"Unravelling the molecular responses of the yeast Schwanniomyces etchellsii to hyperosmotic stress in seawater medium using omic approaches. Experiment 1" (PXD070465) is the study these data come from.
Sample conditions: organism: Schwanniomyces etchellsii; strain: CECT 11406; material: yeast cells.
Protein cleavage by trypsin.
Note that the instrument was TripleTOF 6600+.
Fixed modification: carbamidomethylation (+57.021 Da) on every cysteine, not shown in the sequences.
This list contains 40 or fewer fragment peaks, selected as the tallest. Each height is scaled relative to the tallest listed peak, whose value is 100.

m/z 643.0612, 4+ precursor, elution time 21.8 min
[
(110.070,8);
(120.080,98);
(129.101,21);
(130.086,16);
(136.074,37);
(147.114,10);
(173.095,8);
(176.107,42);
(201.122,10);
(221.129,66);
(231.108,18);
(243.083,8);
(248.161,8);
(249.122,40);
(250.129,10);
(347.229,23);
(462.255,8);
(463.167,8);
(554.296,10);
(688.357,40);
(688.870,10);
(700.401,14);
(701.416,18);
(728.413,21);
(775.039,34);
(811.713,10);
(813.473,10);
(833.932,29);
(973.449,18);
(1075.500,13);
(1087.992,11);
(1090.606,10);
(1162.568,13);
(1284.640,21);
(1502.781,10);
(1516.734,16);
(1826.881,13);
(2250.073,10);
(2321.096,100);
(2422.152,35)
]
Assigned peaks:
147.11,y1
248.16,y2
347.23,y3
462.26,y4
688.36,y6
1162.57,y10
1516.73,y13
1826.88,y15
2250.07,y19
2321.10,y20
2422.15,y21
249.12,b2
129.10,y1-H2O
130.09,y1-NH3
973.45,y16-H2O++
231.11,b2-H2O
221.13,a2
201.12,internal VT
110.07,imm. H
120.08,imm. F
136.07,imm. Y
Proposed peptide: FTAGQTHFYPAWSCVKPEDVTK (0.99)
Mods: only the fixed ones | Molecular formula: C118H169N29O34S | Monoisotopic mass: 2568.2107 Da | Explained intensity: 67% | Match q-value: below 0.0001 | Measured neutral mass: 2568.216 Da